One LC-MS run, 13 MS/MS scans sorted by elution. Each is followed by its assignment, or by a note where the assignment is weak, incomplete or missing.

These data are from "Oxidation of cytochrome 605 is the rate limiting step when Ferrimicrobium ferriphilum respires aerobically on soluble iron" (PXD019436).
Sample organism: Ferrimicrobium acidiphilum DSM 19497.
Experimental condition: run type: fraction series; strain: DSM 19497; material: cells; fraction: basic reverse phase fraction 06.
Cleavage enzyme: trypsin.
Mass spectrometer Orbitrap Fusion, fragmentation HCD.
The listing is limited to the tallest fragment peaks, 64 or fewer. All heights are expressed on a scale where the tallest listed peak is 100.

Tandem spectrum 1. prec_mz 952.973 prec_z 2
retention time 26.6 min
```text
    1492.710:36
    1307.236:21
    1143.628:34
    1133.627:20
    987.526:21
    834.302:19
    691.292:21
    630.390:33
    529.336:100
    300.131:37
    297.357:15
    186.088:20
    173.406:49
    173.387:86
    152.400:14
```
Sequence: ANNIDSM(+15.99)ASNQITPTAIK, 0.90
What each peak is: 186.088 = b2, 300.131 = b3, 529.336 = y5, 630.390 = y6, 1143.628 = y11, 1492.710 = y14

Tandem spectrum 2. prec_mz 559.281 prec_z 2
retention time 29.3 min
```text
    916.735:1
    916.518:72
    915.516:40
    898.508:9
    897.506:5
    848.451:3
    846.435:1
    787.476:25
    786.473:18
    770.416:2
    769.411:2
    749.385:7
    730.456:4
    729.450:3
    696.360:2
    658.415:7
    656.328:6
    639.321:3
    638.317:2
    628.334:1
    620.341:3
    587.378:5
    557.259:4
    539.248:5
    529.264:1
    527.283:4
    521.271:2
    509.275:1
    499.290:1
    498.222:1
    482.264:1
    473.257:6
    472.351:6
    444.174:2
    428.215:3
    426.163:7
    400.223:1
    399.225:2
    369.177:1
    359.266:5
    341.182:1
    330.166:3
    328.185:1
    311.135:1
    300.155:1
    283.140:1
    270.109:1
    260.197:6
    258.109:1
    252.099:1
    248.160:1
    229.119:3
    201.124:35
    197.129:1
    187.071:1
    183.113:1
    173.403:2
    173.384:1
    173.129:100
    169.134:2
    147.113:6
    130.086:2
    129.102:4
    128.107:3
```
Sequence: DGPVEVSWTK, 0.90
What each peak is: 129.102 = y1-H2O, 130.086 = y1-NH3, 147.113 = y1, 248.160 = y2, 252.099 = b3-H2O, 270.109 = b3, 341.182 = a4, 369.177 = b4, 473.257 = y8 2+, 498.222 = b5, 521.271 = y4, 620.341 = y5, 749.385 = y6, 848.451 = y7

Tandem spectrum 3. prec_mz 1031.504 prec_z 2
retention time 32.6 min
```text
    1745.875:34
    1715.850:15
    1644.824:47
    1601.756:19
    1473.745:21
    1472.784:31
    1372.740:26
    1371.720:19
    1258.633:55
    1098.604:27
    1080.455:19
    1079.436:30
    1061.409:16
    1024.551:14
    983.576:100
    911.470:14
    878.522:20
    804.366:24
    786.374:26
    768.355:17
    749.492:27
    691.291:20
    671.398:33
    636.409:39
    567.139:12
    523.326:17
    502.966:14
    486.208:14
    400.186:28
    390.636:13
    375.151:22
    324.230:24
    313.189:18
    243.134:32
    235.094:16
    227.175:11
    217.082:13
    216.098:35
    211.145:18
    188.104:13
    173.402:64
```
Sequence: NTTTGDTLC(+57.02)DPSKPIILES, 0.99
What each peak is: 188.104 = a2, 211.145 = int PI, 216.098 = b2, 217.082 = y2-H2O, 227.175 = int II, 235.094 = y2, 243.134 = int LE, 313.189 = int PSK, 324.230 = int PII, 375.151 = int TTGD, 400.186 = b4-H2O, 523.326 = int PSKPI, 636.409 = int PSKPII, 671.398 = y6, 691.291 = b7, 786.374 = b8-H2O, 804.366 = b8, 983.576 = y9, 1061.409 = b10-H2O, 1079.436 = b10, 1098.604 = y10, 1258.633 = y11, 1371.720 = y12, 1472.784 = y13, 1601.756 = b15, 1644.824 = y15, 1745.875 = y16

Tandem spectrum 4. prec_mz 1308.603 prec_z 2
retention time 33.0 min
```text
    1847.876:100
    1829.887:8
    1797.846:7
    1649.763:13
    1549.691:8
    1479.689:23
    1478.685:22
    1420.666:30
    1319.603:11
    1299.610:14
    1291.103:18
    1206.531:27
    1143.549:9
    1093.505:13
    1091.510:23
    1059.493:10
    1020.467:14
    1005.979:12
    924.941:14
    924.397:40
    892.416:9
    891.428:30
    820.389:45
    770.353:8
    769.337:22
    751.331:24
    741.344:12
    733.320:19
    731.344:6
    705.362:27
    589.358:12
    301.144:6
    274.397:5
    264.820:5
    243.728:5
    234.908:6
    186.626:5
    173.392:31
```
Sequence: LSGSSSSYPTTQTLDAQ(+0.98)AN(+0.98)GLC(+57.02)LDK, 0.90
What each peak is: 705.362 = y6, 741.344 = a8, 751.331 = b8-H2O, 769.337 = b8, 820.389 = y7, 891.428 = y8, 1005.979 = y18 2+, 1020.467 = y9, 1091.510 = y10, 1206.531 = y11, 1299.610 = precursor-H2O 2+, 1319.603 = y12, 1420.666 = y13, 1649.763 = y15, 1829.887 = y17-H2O, 1847.876 = y17

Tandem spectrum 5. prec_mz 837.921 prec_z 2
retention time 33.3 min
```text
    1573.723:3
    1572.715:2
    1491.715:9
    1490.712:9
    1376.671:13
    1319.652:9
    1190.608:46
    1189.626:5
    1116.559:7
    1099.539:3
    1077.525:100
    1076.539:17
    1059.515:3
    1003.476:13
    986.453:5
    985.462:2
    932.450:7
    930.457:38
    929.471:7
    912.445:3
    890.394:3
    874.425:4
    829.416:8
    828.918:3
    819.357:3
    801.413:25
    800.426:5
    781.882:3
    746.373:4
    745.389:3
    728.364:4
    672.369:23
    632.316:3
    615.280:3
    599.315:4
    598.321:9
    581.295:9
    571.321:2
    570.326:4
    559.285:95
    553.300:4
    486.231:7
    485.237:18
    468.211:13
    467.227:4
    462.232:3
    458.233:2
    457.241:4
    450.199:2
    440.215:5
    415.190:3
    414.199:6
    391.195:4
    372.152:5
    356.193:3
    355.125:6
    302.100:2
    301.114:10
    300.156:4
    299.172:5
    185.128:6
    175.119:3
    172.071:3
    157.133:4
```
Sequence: IANGEIFEQ(+0.98)IPASER, 0.99
What each peak is: 157.133 = a2, 172.071 = int NG, 175.119 = y1, 185.128 = b2, 299.172 = b3, 300.156 = int GEI, 301.114 = int NGE, 356.193 = b4, 372.152 = int ANGE, 391.195 = y3, 414.199 = int NGEI, 457.241 = a5, 462.232 = y4, 467.227 = b5-H2O, 468.211 = b5-NH3, 485.237 = b5, 559.285 = y5, 570.326 = a6, 581.295 = b6-NH3, 598.321 = b6, 672.369 = y6, 728.364 = b7-NH3, 745.389 = b7, 801.413 = y7, 828.918 = precursor-H2O 2+, 829.416 = precursor-NH3 2+, 874.425 = b8, 912.445 = y8-H2O, 930.457 = y8, 985.462 = b9-H2O, 986.453 = b9-NH3, 1003.476 = b9, 1059.515 = y9-H2O, 1077.525 = y9, 1099.539 = b10-NH3, 1116.559 = b10, 1190.608 = y10, 1319.652 = y11, 1376.671 = y12, 1490.712 = y13, 1491.715 = y13 isotope

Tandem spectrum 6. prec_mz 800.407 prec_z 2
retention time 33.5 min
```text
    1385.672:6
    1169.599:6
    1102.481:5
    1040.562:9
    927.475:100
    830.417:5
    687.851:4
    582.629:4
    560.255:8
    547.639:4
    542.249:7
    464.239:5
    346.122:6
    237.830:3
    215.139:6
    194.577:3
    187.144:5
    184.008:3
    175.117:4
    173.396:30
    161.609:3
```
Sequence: TLSEEIPPMADQIR, 0.90
What each peak is: 175.117 = y1, 187.144 = a2, 215.139 = b2, 346.122 = int SEE, 464.239 = y8 2+, 542.249 = b5-H2O, 560.255 = b5, 830.417 = y7, 927.475 = y8, 1040.562 = y9, 1169.599 = y10, 1385.672 = y12

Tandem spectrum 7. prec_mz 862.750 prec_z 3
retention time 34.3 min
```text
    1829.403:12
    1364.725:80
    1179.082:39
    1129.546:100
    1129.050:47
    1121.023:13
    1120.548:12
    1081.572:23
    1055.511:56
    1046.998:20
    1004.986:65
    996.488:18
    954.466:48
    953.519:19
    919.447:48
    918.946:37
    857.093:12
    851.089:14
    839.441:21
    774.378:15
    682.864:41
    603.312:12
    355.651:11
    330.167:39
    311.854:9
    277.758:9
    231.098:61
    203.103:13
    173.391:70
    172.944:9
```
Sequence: TEVFTTADDNQPSVEIHVLQ(+0.98)GER, 0.85
What each peak is: 203.103 = a2, 231.098 = b2, 330.167 = b3, 603.312 = y5, 682.864 = y12 2+, 839.441 = y7, 918.946 = y16 2+, 919.447 = y16 2+ isotope, 954.466 = y17 2+, 1004.986 = y18 2+, 1046.998 = y19-NH3 2+, 1055.511 = y19 2+, 1081.572 = y9, 1129.050 = y20 2+, 1129.546 = y20 2+ isotope, 1364.725 = y12

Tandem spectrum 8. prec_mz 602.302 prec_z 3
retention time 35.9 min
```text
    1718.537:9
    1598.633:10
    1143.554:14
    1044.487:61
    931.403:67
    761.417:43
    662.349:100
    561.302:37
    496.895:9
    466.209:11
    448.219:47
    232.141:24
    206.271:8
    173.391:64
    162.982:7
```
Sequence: DSN(+0.98)GKEIDAIVTLTDGR, 0.80
What each peak is: 232.141 = y2, 448.219 = y4, 466.209 = b9 2+, 561.302 = y5, 662.349 = y6, 761.417 = y7, 931.403 = b9, 1044.487 = b10, 1143.554 = b11

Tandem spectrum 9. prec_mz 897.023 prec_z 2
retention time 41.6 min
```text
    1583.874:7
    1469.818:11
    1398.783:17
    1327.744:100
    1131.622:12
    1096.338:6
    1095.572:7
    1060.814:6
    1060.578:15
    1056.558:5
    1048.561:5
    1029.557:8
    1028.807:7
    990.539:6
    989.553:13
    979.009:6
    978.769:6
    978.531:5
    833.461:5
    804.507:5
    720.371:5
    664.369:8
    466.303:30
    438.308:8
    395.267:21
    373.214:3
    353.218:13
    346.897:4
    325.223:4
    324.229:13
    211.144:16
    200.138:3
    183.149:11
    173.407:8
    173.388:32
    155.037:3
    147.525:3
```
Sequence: PIIAAPVAAGVLGGSMLGAK, 0.90
What each peak is: 183.149 = a2, 200.138 = y2-H2O, 211.144 = b2, 324.229 = b3, 353.218 = int IAAP, 395.267 = b4, 438.308 = a5, 466.303 = b5, 664.369 = y15 2+, 720.371 = y8, 804.507 = b9, 833.461 = y9, 989.553 = y11, 1060.578 = y12, 1131.622 = y13, 1327.744 = y15, 1398.783 = y16, 1469.818 = y17

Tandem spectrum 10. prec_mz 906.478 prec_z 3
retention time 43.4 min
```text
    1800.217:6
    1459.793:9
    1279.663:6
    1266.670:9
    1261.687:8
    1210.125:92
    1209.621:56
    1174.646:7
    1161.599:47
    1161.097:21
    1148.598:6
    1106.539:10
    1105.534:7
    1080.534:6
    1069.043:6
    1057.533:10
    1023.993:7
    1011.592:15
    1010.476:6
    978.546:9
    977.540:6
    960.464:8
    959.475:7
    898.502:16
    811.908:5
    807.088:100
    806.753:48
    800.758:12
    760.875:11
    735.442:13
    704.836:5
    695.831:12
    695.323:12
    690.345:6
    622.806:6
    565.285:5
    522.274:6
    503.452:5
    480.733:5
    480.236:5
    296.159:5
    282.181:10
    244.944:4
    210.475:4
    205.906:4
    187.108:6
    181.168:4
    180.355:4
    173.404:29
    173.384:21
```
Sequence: VSLPPSPLQHDSPTSYLYFTNLLK, 0.90
What each peak is: 187.108 = b2, 282.181 = b3-H2O, 735.442 = y6, 806.753 = y21 3+, 807.088 = y21 3+ isotope, 898.502 = y7, 1011.592 = y8, 1069.043 = y18 2+, 1161.097 = y20 2+, 1161.599 = y20 2+ isotope, 1174.646 = y9, 1209.621 = y21 2+, 1210.125 = y21 2+ isotope, 1261.687 = y10, 1459.793 = y12

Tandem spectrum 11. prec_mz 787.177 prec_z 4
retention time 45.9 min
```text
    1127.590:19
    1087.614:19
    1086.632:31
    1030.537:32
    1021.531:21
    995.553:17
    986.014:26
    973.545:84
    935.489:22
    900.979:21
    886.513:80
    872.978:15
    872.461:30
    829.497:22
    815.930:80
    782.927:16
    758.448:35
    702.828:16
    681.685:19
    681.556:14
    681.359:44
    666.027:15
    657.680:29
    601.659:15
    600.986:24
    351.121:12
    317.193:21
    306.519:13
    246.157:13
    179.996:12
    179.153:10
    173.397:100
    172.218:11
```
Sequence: ASGPTKDEVGHDPLLLLGSTALSGASQLLAAR, 0.90
What each peak is: 246.157 = y2, 317.193 = y3, 600.986 = b18 3+, 702.828 = b14 2+, 758.448 = y7, 782.927 = precursor-NH3 4+, 815.930 = b16 2+, 829.497 = y8, 872.461 = b17 2+, 886.513 = y9, 900.979 = b18 2+, 935.489 = b19-H2O 2+, 973.545 = y10, 986.014 = b20-H2O 2+, 1021.531 = b21-H2O 2+, 1030.537 = b21 2+, 1086.632 = y11

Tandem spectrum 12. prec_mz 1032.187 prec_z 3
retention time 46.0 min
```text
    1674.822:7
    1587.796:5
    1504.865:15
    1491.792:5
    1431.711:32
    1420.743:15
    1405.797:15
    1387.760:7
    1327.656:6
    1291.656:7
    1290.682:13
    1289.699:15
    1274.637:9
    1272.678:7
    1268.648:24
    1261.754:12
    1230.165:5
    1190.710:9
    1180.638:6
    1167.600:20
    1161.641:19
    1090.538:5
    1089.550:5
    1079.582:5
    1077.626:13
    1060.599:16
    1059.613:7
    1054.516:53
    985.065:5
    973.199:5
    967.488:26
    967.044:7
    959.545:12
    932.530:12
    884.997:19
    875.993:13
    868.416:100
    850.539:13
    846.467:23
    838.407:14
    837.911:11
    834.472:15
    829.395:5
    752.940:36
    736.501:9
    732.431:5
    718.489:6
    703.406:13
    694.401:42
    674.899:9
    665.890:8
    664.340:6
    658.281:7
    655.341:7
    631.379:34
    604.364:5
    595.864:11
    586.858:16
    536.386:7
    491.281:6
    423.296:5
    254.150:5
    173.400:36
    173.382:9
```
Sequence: ISAIEAYNNLNATNNAMQTTINQLSSGLK, 0.90
What each peak is: 254.150 = b3-H2O, 491.281 = y5, 604.364 = y6, 732.431 = y7, 846.467 = y8, 959.545 = y9, 1060.599 = y10, 1089.550 = b10, 1161.641 = y11, 1272.678 = y12-NH3, 1274.637 = b12, 1289.699 = y12, 1420.743 = y13, 1491.792 = y14, 1587.796 = y15-H2O, 1674.822 = b16

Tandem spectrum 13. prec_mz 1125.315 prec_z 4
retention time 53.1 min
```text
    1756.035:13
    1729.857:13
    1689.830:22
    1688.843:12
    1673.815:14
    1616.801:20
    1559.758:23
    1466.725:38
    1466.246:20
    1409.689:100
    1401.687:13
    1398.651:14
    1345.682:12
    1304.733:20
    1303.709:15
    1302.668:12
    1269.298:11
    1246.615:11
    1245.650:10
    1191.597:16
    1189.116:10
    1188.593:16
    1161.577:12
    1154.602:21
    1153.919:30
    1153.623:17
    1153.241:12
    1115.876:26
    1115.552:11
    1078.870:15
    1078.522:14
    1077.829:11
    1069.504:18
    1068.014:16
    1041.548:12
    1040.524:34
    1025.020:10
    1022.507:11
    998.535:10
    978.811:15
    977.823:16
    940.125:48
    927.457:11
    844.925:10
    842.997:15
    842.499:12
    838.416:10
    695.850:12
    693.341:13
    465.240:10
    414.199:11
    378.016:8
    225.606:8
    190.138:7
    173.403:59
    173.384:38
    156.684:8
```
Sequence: STYLEVAYLLLNGELPTEDQLSSWVGEVTHHTFIHENVR isolated at M+1, 0.60; else STYLEVAYLLLN(+0.98)GELPTEDQLSSWVGEVTHHTFIHENVR, 0.30
Deamidation and a 13C precursor both add about 1 Da.
What each peak is for the first candidate: 414.199 = int LNGE, 465.240 = b4, 693.341 = b6, 695.850 = y11 2+, 838.416 = y14 2+, 927.457 = b8, 940.125 = y24 3+, 977.823 = y25 3+, 1022.507 = b9-H2O, 1040.524 = b9, 1068.014 = y18 2+, 1115.552 = y29 3+, 1153.241 = y30 3+, 1153.623 = b10, 1161.577 = b31 3+, 1188.593 = y20 2+, 1409.689 = y24 2+, 1466.246 = y25 2+